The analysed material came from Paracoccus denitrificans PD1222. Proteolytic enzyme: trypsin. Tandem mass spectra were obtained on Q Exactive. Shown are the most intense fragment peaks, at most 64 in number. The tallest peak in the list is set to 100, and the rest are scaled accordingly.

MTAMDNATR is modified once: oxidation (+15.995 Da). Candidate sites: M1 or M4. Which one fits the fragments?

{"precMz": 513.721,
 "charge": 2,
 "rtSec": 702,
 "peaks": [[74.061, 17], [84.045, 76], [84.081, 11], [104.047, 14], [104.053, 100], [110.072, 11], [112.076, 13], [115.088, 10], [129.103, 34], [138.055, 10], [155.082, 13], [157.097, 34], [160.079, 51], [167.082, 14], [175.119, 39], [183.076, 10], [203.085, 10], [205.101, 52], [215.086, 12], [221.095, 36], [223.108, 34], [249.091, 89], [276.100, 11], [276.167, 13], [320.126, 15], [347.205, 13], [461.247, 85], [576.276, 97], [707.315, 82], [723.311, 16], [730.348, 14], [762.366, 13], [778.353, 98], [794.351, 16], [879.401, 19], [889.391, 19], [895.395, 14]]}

Evidence: b2 at 249.091, y6 at 707.315 and y7 at 778.353. Fits M1. Does not fit M4. Site assignment: M1 (M(ox)TAMDNATR).

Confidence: 99%
Labelled peaks:
104.053  imm M
778.353  y7
576.276  y5
249.091  b2
461.247  y4
707.315  y6
175.119  y1
221.095  a2
879.401  y8
74.061  imm T
320.126  b3
276.167  y2
347.205  y3
203.085  internal-AM